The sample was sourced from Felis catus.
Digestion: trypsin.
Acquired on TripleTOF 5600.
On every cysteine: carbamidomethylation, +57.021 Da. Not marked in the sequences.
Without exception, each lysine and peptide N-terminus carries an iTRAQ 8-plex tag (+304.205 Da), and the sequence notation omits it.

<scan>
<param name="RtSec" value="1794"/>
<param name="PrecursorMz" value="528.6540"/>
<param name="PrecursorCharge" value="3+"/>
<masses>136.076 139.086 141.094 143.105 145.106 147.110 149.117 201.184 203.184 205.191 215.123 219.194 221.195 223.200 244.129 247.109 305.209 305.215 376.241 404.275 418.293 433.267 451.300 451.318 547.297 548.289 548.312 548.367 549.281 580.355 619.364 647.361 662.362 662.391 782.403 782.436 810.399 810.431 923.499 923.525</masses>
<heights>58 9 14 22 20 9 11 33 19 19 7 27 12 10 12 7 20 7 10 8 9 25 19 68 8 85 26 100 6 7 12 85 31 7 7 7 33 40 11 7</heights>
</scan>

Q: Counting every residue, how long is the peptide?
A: It has 8 residues.

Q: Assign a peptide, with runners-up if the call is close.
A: QDVYLLPK
Probability correct: 99%
Not ruled out: none close

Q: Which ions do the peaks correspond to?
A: 136.08: immonium Y, 305.21: cleaved tag, 433.27: b1, 451.32: y1, 548.29: b2, 548.37: y2, 619.36: a3, 647.36: b3, 810.43: b4, 923.53: b5

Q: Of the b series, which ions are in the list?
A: b1, b2, b3, b4 and b5.

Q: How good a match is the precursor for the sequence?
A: Computed m/z 528.6587, giving -9.0 ppm error.

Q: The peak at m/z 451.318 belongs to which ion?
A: That peak, m/z 451.318, is y1: the last residue (K), charge 1+.